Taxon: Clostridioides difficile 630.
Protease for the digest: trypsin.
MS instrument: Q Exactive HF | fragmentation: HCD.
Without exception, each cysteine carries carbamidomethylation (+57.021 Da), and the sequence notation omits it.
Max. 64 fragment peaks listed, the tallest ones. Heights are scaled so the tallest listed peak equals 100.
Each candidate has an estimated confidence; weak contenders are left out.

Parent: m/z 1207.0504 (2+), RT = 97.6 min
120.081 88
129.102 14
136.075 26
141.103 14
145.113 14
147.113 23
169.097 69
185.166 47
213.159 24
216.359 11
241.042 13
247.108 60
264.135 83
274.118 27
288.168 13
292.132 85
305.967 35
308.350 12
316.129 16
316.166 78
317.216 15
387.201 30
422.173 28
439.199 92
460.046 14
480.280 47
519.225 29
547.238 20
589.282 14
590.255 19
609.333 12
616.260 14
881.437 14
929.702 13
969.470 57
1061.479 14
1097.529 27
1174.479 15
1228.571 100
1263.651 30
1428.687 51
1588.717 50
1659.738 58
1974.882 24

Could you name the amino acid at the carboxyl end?
Lysine, symbol K.

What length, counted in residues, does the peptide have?
20 residues long.

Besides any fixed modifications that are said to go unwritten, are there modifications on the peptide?
The answer is no.

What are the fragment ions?
147.113 -> y1, 317.216 -> y3, 480.280 -> y4, 609.333 -> y5, 969.470 -> y8, 1097.529 -> y9, 1228.571 -> y10, 1428.687 -> y12, 1588.717 -> y13, 1659.738 -> y14, 1974.882 -> y17, 1061.479 -> y18++, 292.132 -> b2, 439.199 -> b3, 129.102 -> y1-H2O, 274.118 -> b2-H2O, 422.173 -> b3-NH3, 519.225 -> b4-NH3, 589.282 -> b5-H2O, 590.255 -> b5-NH3, 264.135 -> a2, 141.103 -> int(PA-CO), 169.097 -> int(PA), 316.166 -> int(FPA), 387.201 -> int(PAFA), 120.081 -> imm. F, 136.075 -> imm. Y

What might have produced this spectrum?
{"QYFPAFACSIMQSCLEYGLK": "99%"}